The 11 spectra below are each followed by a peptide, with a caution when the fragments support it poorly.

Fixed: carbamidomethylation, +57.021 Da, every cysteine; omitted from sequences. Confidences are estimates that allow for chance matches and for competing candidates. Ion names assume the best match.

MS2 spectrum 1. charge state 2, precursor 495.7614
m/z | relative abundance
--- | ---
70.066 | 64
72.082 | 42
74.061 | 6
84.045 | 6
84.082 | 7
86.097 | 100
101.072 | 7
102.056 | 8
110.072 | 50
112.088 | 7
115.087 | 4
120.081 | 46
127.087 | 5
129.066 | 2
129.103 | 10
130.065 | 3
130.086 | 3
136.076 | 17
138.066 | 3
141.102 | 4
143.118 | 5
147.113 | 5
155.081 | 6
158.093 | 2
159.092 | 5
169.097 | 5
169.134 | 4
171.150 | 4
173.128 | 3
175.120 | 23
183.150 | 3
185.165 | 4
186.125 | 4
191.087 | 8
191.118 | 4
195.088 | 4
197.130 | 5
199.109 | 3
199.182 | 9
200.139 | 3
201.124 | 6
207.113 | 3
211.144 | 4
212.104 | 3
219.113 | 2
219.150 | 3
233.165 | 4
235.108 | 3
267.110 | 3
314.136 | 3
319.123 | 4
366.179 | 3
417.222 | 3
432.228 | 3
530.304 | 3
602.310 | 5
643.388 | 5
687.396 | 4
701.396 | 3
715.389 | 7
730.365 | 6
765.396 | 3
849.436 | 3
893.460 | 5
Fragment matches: no ion series assigned
Candidate: unknown

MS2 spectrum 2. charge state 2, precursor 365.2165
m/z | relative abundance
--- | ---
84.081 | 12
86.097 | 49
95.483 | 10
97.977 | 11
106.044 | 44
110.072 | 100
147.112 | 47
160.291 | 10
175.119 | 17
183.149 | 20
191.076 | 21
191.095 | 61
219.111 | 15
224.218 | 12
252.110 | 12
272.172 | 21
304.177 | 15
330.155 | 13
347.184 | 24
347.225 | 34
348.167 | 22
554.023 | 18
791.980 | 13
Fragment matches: no ion series assigned
Candidate: none found

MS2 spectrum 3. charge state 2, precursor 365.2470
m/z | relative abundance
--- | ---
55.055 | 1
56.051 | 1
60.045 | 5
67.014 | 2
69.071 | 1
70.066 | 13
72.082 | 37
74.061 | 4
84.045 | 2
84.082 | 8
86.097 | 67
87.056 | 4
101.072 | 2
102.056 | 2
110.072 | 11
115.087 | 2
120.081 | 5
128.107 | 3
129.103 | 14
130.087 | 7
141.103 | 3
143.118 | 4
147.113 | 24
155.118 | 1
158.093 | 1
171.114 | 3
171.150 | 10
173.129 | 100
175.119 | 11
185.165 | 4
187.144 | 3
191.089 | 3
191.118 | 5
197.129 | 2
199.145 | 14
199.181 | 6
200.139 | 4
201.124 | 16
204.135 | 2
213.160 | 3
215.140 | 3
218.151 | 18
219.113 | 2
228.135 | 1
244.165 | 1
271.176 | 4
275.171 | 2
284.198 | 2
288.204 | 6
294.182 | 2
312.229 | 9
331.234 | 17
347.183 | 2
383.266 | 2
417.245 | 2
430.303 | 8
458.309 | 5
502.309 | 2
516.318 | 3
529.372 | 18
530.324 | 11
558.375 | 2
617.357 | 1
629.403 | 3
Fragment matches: 147.113 is y1; 218.151 is y2; 331.234 is y3; 430.303 is y4; 529.372 is y5; 201.124 is b2; 129.103 is y1-H2O; 130.087 is y1-NH3; 200.139 is y2-H2O; 60.045 is a1; 173.129 is a2; 171.150 is int. VV-CO; 185.165 is int. IV-CO; 199.145 is int. VV; 213.160 is int. IV; 284.198 is int. VLA; 312.229 is int. IVV; 383.266 is int. VVLA; 72.082 is V immonium; 84.082 is K-NH3 immonium; 86.097 is L/I immonium
Candidate: SIVVLAK
Probability: 0.80
Next best: something unlisted [0.20]

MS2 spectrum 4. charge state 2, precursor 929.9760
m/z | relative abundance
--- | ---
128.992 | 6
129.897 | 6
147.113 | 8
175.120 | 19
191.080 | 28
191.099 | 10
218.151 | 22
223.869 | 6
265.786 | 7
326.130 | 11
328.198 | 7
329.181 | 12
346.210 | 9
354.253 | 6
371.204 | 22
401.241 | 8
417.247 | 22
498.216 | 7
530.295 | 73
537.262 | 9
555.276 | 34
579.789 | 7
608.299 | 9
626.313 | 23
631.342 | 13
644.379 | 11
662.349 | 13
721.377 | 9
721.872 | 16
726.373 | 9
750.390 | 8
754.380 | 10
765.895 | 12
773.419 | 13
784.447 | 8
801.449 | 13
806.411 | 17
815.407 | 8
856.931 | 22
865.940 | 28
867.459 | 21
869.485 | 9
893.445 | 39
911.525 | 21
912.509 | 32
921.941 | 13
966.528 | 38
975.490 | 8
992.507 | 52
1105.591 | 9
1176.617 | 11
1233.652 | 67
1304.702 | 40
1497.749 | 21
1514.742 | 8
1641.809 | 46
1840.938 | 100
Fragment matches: no ion series assigned
Candidate: not identified

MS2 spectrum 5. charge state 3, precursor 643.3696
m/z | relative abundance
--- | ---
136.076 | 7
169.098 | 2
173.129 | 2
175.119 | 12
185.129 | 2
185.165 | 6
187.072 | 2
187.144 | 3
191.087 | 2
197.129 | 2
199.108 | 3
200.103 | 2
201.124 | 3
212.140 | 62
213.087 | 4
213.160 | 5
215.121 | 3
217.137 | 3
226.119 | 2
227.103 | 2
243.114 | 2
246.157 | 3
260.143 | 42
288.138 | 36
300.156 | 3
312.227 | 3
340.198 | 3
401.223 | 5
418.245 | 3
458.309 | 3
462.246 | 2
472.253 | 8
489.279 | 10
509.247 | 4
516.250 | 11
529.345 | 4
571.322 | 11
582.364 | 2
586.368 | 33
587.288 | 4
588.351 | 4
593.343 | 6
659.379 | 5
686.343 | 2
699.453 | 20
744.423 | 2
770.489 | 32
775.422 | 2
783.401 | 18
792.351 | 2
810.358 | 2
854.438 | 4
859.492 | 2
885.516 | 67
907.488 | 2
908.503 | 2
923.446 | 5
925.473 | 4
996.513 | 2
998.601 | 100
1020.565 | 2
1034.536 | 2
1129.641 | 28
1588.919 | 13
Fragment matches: no ion series assigned
Candidate: no peptide assigned

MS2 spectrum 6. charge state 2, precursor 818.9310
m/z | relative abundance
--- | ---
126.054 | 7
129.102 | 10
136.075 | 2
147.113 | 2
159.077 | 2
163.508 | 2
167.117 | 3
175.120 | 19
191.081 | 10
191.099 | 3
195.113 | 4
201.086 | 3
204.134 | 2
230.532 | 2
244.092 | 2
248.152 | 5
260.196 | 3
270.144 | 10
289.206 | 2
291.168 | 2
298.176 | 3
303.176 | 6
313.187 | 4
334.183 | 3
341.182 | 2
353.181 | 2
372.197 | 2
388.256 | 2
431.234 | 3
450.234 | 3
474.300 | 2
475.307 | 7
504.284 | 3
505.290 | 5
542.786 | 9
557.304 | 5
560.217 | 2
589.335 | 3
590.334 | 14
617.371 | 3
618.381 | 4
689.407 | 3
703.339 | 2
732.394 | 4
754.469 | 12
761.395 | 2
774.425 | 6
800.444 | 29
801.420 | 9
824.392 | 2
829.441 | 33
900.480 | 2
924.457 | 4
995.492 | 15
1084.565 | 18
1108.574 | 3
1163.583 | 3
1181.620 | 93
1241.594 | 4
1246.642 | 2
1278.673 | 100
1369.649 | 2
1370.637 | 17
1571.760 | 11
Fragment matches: no ion series assigned
Candidate: unidentified

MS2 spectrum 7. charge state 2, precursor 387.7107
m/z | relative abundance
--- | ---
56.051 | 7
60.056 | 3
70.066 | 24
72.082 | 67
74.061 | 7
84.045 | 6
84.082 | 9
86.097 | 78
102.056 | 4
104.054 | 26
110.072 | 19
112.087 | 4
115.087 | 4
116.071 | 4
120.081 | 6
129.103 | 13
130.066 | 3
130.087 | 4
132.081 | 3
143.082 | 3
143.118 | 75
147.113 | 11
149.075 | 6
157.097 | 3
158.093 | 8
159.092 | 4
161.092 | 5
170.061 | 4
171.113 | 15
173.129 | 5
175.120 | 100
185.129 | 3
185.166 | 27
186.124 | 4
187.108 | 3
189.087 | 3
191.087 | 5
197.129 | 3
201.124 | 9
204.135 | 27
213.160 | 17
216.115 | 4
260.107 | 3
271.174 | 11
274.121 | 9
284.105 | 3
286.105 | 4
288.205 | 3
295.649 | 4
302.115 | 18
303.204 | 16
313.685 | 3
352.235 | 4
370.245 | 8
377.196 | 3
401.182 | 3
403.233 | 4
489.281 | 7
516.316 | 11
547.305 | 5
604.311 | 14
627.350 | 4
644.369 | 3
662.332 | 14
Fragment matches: 147.113 is y1; 204.135 is y2; 303.204 is y3; 489.281 is y4; 604.311 is y5; 171.113 is b2; 129.103 is y1-H2O; 130.087 is y1-NH3; 186.124 is y2-H2O; 187.108 is y2-NH3; 143.118 is a2; 401.182 is int. VDW; 72.082 is V immonium; 84.082 is K-NH3 immonium; 159.092 is W immonium
Candidate: AVDWVGK
Probability: 0.85
Next best: something unlisted [0.15]
PTMs: none
Matched intensity: 35%
Backbone bonds with an ion: 5 of 6
Species: Streptomyces rimosus

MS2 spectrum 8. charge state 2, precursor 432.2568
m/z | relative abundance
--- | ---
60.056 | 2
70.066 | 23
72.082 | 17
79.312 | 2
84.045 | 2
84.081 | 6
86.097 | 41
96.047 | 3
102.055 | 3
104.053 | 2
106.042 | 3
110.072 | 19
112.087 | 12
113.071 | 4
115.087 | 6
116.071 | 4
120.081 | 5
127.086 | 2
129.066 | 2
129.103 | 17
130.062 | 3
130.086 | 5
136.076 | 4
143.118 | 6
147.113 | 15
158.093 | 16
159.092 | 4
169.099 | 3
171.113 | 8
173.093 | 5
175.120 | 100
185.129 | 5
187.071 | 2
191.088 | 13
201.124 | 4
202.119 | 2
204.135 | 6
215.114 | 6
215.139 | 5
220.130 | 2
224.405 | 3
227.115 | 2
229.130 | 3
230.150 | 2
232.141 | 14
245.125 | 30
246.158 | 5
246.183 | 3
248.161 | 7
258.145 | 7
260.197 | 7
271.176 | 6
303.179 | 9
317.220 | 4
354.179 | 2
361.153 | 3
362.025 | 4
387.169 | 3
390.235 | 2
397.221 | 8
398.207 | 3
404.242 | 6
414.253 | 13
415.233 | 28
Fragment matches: no ion series assigned
Candidate: none found

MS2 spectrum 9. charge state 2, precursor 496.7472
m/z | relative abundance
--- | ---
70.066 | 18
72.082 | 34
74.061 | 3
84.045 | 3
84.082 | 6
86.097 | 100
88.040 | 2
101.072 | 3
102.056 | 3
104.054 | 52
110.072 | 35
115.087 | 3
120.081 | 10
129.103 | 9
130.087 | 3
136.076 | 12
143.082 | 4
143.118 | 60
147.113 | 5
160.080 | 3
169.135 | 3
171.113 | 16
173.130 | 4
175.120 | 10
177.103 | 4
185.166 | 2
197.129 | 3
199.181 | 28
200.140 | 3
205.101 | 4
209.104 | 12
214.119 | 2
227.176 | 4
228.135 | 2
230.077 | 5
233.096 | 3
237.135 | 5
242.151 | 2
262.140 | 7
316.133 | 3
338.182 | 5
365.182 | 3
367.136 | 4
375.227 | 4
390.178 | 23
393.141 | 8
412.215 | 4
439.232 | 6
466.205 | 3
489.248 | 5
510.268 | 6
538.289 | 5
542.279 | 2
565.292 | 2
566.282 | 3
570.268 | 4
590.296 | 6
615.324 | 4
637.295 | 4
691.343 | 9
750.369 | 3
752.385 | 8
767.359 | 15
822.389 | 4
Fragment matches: no ion series assigned
Candidate: unknown

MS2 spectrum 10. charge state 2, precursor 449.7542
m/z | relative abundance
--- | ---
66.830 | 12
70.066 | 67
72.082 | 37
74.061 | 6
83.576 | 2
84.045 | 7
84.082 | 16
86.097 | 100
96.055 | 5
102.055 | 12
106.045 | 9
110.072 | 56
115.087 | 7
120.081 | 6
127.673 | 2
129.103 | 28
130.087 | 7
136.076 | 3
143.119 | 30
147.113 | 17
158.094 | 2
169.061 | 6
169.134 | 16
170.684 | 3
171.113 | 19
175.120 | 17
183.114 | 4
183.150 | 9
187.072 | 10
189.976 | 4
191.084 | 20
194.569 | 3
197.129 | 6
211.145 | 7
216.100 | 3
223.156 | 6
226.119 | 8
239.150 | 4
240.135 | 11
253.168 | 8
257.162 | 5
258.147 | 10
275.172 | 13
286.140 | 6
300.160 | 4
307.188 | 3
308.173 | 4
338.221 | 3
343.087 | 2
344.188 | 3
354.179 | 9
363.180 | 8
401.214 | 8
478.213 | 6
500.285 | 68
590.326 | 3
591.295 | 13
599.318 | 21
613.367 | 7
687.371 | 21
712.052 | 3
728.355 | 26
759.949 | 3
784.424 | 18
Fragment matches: 147.113 is y1; 275.172 is y2; 500.285 is y4; 613.367 is y5; 307.188 is y5++; 187.072 is b2; 286.140 is b3; 129.103 is y1-H2O; 130.087 is y1-NH3; 257.162 is y2-H2O; 169.061 is b2-H2O; 102.055 is a1; 258.147 is a3; 183.150 is int. LP-CO; 211.145 is int. LP; 226.119 is int. PQ; 354.179 is int. PQQ; 70.066 is P immonium; 72.082 is V immonium; 84.045 is E-H2O immonium; 84.082 is K-NH3 immonium; 86.097 is L/I immonium
Candidate: EGVLPQQK
Probability: 0.70
Next best: something unlisted [0.30]

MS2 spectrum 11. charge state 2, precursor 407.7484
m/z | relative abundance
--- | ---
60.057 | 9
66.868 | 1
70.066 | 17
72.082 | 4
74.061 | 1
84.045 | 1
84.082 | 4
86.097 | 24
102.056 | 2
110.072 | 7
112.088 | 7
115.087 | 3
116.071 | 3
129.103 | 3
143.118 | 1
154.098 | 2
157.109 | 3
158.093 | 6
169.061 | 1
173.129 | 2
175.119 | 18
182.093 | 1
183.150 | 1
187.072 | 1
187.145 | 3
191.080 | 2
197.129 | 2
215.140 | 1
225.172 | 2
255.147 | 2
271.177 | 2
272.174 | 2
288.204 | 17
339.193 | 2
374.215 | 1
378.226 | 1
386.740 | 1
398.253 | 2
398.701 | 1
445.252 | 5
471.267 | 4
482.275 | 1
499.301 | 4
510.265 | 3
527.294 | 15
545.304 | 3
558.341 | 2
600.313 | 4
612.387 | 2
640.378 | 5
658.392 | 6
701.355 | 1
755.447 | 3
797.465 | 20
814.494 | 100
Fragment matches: 175.119 is y1; 288.204 is y2; 545.304 is y5; 658.392 is y6; 398.253 is b4; 527.294 is b5; 640.378 is b6; 157.109 is y1-H2O; 158.093 is y1-NH3; 271.177 is y2-NH3; 510.265 is b5-NH3; 255.147 is b5-H2O++; 499.301 is a5; 612.387 is a6; 814.494 is prec; 84.045 is E-H2O immonium; 86.097 is L/I immonium; 102.056 is E immonium; 112.088 is R-NH3 immonium
Candidate: RLGAELR
Probability: 0.85
Next best: something unlisted [0.15]
PTMs: none
Matched intensity: 65%
Backbone bonds with an ion: 5 of 6

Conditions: Sample organism: Streptomyces rimosus subsp. rimosus. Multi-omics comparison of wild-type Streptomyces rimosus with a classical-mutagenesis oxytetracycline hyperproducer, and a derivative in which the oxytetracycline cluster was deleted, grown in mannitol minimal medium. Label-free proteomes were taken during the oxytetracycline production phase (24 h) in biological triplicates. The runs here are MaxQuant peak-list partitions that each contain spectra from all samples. Cleavage enzyme: trypsin. Run on Q Exactive HF. The software merged each recognised isotope cluster into one peak at charge 1.